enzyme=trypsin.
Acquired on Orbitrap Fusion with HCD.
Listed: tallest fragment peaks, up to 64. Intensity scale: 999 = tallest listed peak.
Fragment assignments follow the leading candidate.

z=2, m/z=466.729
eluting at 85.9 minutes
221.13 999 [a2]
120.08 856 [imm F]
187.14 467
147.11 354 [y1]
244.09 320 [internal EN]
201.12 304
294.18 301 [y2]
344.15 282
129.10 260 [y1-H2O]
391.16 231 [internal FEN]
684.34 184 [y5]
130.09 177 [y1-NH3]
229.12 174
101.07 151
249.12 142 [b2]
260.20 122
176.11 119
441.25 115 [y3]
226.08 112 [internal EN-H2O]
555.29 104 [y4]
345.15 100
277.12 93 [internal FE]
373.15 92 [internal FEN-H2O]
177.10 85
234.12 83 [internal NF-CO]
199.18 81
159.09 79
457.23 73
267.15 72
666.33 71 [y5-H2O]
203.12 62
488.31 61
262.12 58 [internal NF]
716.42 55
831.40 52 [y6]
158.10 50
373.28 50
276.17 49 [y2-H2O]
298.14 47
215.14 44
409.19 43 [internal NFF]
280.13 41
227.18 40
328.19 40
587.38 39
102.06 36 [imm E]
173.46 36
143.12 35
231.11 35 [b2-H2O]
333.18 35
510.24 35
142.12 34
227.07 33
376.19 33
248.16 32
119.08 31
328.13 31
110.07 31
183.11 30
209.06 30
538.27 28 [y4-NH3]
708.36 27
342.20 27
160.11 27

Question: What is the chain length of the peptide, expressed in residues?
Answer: The peptide has 7 residues.

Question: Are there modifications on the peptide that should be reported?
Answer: None.

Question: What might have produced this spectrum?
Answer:
- TFENFFK: 0.99